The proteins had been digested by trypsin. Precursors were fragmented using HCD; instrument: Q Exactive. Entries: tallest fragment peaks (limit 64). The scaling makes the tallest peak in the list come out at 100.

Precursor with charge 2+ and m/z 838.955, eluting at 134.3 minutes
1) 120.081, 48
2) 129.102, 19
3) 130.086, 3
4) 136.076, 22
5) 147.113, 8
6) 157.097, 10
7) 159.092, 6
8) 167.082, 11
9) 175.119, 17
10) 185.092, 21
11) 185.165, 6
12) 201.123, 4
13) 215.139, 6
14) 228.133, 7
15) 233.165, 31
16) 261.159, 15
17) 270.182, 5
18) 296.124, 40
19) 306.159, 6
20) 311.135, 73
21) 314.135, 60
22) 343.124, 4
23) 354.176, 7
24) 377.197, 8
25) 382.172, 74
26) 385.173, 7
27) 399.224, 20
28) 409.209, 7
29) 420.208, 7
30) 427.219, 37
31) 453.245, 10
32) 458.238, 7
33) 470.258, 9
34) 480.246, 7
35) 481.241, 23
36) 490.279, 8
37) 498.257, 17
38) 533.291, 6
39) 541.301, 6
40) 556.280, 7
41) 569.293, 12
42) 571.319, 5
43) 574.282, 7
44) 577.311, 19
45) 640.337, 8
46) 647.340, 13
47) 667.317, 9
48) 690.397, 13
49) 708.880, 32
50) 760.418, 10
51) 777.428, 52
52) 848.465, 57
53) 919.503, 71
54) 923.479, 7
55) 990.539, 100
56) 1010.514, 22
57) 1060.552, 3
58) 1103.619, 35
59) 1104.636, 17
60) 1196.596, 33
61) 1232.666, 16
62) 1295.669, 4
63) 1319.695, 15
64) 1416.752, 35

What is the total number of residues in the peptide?
A total of 16 residues.

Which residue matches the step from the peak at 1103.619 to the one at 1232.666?
Gap 129.047: glutamate (E), residue mass 129.043.

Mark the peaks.
- 175.119: y1
- 306.159: y2
- 377.197: y3
- 490.279: y4
- 577.311: y5
- 690.397: y6
- 777.428: y7
- 848.465: y8
- 919.503: y9
- 990.539: y10
- 1103.619: y11
- 1232.666: y12
- 1319.695: y13
- 1416.752: y14
- 708.880: y14++
- 261.159: b2
- 574.282: b5
- 556.280: b5-H2O
- 233.165: a2
- 157.097: internal-PS-CO
- 167.082: internal-PS-H2O
- 185.092: internal-PS
- 201.123: internal-SL
- 296.124: internal-PSE-H2O
- 314.135: internal-PSE
- 427.219: internal-LPSE
- 498.257: internal-PSEIA
- 569.293: internal-PSEIAA
- 120.081: F immonium

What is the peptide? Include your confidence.
FLPSEIAAASLSLAMR
Posterior probability: 99%

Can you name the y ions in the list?
y1, y2, y3, y4, y5, y6, y7, y8, y9, y10, y11, y12, y13 and y14.